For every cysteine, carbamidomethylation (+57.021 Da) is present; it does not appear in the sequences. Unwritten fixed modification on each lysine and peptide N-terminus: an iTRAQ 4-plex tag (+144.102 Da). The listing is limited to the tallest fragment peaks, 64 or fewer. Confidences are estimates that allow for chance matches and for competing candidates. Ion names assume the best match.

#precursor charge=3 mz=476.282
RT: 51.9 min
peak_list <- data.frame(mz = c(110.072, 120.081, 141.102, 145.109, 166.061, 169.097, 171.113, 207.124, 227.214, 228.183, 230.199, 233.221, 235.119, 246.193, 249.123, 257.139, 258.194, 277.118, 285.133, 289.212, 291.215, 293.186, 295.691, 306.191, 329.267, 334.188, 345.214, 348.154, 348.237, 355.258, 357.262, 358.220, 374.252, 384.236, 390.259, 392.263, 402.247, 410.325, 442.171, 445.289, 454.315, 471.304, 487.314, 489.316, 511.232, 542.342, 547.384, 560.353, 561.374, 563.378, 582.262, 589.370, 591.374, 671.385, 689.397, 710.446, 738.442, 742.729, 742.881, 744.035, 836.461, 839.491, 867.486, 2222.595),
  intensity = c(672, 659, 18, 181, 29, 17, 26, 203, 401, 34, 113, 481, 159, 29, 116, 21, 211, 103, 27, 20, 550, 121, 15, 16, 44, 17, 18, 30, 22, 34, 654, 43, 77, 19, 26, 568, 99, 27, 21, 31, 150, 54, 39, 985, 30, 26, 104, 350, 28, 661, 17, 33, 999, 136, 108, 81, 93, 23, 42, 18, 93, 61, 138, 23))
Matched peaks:
y1 +K	291.215
y2 +T	392.263
y3 +P	489.316
y4 +A	560.353
y5 +E	689.397
y6 +F	836.461
b1 +L	258.194
b2 +V	357.262
b3 +P	454.315
b4 +H	591.374
b5 +F	738.442
b6 +E	867.486
y2-H2O	374.252
y3-H2O	471.304
y4-H2O	542.342
y5-H2O	671.385
a1	230.199
a2	329.267
a4	563.378
a5	710.446
a6	839.491
internal AP-CO	141.102
internal AP	169.097
internal PH-CO	207.124
internal PH	235.119
internal FE-CO	249.123
internal HF-CO	257.139
internal FE	277.118
internal HF	285.133
internal VPH	334.188
internal FEA	348.154
internal PHFE	511.232
imm H	110.072
imm F	120.081
tag ion	145.109
Peptide: LVPHFEAPTK (very high, 99%)
Modifications: only the fixed ones
Molecular formula: C62[13C]6H107N15[15N]2O16
Calculated mass: 1425.8224 Da
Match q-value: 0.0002

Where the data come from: The specimen is from Neisseria gonorrhoeae. Experimental condition: material: cells; medium: GC agar; time: 20 h growth; extract: whole-cell lysate, tryptic peptides; itraq channels: reference strain ATCC 49226 (114) and three cephalosporin-resistant clinical isolates (115, 116, 117). Protein digestion was performed with trypsin. What were the spectra measured on? Q Exactive.